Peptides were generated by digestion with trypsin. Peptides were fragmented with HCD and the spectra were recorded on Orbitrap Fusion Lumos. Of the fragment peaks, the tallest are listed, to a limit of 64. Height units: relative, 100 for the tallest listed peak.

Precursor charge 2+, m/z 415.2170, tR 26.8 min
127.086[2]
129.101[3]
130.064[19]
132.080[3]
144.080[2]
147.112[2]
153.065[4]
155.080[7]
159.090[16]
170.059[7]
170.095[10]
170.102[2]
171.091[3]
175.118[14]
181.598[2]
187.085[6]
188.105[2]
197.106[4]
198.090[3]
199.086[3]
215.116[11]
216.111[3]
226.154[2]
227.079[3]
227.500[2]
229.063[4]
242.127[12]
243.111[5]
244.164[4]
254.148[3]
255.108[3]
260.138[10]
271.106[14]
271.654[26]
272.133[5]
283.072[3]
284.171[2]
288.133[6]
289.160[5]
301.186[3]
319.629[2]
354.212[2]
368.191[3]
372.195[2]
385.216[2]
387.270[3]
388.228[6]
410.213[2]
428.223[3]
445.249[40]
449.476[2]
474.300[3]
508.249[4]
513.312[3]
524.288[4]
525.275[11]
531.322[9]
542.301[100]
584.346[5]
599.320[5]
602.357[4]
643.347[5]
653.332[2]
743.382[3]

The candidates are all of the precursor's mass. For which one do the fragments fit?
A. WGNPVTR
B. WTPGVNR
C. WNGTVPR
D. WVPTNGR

B, i.e. WTPGVNR.

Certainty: almost certain
Interpreted peaks: 127.086: PG-CO internal; 155.080: PG internal; 159.090: imm(W); 175.118: y(1); 254.148: PGV internal; 260.138: a(2); 271.654: y(5)²⁺; 272.133: y(2)-NH3; 288.133: b(2); 289.160: y(2); 368.191: PGVN internal; 388.228: y(3); 428.223: y(4)-NH3; 445.249: y(4); 525.275: y(5)-NH3; 542.301: y(5); 643.347: y(6)